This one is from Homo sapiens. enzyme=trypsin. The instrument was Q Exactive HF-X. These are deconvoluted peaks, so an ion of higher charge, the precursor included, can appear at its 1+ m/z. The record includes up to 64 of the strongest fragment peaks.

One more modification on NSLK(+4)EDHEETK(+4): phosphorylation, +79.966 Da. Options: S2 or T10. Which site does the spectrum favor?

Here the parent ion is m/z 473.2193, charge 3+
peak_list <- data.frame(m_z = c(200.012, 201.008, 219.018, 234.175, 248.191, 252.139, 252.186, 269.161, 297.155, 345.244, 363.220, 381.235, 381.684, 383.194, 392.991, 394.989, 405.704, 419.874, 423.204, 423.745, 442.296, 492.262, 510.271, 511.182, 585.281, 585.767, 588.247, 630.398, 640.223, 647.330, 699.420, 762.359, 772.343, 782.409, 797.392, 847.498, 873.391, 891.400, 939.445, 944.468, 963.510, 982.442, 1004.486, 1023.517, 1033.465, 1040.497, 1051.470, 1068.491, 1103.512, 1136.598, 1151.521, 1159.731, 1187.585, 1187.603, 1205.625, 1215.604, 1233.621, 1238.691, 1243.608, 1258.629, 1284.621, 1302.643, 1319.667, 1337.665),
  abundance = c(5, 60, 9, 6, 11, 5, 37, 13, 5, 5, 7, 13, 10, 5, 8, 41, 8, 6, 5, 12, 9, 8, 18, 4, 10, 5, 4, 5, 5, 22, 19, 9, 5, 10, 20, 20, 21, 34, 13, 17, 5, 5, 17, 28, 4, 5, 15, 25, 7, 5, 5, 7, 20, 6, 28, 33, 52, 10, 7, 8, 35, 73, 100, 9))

NS(ph)LK(+4)EDHEETK(+4), modified at S2. Checked against y2 at 252.186, y7 at 891.400 and y8 at 1023.517: S2 fits, no fit for T10.

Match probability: 99%
Identified fragments:
234.175: y2-H2O
252.186: y2
297.155: b3-H3PO4
363.220: y3-H2O
381.235: y3
381.684: y6++
405.704: b7-H3PO4++
492.262: y4-H2O
510.271: y4
511.182: int(EDHE)
585.281: b10-H3PO4++
647.330: y5
762.359: y6
873.391: y7-H2O
891.400: y7
939.445: b8-H3PO4
1023.517: y8
1068.491: b9-H3PO4
1136.598: y9
1205.625: y10-H3PO4